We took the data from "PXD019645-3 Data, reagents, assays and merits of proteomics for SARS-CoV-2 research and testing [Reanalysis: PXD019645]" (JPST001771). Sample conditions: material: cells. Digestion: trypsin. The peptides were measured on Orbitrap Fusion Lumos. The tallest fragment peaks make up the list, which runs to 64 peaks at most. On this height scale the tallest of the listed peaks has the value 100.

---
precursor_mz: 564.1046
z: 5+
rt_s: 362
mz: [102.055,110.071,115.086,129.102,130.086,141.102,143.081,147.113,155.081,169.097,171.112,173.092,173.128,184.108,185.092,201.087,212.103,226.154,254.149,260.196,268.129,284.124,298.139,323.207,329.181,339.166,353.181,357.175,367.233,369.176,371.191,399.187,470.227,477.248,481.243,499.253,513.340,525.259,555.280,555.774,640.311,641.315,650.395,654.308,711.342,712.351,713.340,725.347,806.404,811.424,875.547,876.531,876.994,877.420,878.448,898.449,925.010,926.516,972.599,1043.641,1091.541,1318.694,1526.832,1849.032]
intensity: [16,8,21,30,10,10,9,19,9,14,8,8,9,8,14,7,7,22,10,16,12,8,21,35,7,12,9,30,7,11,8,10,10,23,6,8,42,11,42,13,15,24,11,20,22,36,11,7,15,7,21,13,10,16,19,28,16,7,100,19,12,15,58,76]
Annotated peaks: 147.11 = y1; 260.20 = y2; 513.34 = y5; 650.40 = y6; 875.55 = y8; 972.60 = y9; 1043.64 = y10; 1526.83 = y15; 1849.03 = y18; 925.01 = y18²⁺; 143.08 = b2; 499.25 = b6; 129.10 = y1-H2O; 130.09 = y1-NH3; 481.24 = b6-H2O; 115.09 = a2; 254.15 = int(PGV); 284.12 = int(PGE); 298.14 = int(PAE); 323.21 = int(PPK); 357.18 = int(APST); 367.23 = int(PGVL); 369.18 = int(APAE); 399.19 = int(EATP); 470.23 = int(PAEAT); 102.06 = Imm-E; 110.07 = Imm-H
Proposed peptides:
* AAPSTAPAEATPPKPGEAEAPPKHPGVLK [fairly high, 90%]
Chemical formula: C126H202N34O39
Calculated mass: 2815.4868 Da
Mass error: -0.1 ppm
Neutral mass: 2815.487 Da
Residues the ladder does not order: P3-A6, P7-T11, P12-K14, P15-E19, P22-K23, P25-V27